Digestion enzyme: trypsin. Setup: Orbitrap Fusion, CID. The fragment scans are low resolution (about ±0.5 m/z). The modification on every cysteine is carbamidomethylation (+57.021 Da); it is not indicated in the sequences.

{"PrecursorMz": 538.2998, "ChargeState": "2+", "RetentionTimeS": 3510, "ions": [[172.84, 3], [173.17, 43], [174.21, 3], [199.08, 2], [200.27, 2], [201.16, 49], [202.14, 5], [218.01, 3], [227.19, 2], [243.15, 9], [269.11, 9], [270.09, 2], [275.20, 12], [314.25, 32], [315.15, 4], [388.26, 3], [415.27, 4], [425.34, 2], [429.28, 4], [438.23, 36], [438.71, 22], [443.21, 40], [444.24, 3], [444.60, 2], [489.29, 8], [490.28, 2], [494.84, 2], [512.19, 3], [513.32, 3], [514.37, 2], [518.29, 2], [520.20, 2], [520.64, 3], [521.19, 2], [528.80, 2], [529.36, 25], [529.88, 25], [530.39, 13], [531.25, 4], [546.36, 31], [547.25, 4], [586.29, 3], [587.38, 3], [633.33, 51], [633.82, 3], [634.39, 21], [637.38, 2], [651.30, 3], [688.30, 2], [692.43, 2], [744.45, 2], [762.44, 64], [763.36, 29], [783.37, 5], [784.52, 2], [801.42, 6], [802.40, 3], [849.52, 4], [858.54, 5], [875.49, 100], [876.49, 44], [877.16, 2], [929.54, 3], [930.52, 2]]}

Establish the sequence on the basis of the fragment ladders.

Neutral mass 1074.585 Da (precursor m/z 538.2998, 2+).

The y-ion series, read from the C-terminus, with a start of 19.018 (water plus a proton):
y? 275.20: +256.18 = maybe K/Q + K/Q
y? 388.26: +113.06 = L/I
y? 489.29: +101.03 = T
y? 546.36: +57.07 = G
y? 633.33: +86.97 = S
y? 762.44: +129.11 = E
y? 875.49: +113.05 = L/I
What is left from the last y ion to MH+: 200.10 = tentatively A + E, or L/I + S, or T + V, order unknown

For the b series, read from the N-terminus and start from a proton (1.007):
b2 201.16: +200.15 = tentatively A + E, or L/I + S, or T + V, order unknown
b3 314.25: +113.09 = L/I
b4 443.21: +128.96 = E
b6 587.38: +144.17 = tentatively G + S, order unknown
b8 801.42: +214.04 = tentatively D + V, or L/I + T, order unknown
b? 929.54: +128.12 = tentatively K/Q, or A + G, order unknown
From the last b ion to the whole peptide (MH+ - H2O): 128.04 = K/Q

Reading, N- to C-terminus: <200.15>LESGTL<128.12>(K/Q) (unresolved stretches are given as masses). L stands for leucine or isoleucine, which have the same mass.

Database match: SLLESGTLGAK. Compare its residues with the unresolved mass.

200.15: SL, 200.116 by calculation
128.12: GA, 128.059 by calculation
Peptide mass: 1074.592 Da (calculated).

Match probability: 99%
Peak identities: a2 (173.17) | b2 (201.16) | y3 (275.20) | b3 (314.25) | y4 (388.26) | a4 (415.27) | b4-H2O (425.34) | y9++ (438.23) | b4 (443.21) | b4 isotope (444.24) | y5 (489.29) | y5 isotope (490.28) | y10++ (494.84) | y6 (546.36) | y6 isotope (547.25) | b6 (587.38) | y7 (633.33) | y8-H2O (744.45) | y8 (762.44) | y8 isotope (763.36) | b8-H2O (783.37) | b8-H2O isotope (784.52) | b8 (801.42) | b8 isotope (802.40) | y9 (875.49) | y9 isotope (876.49) | b10 (929.54)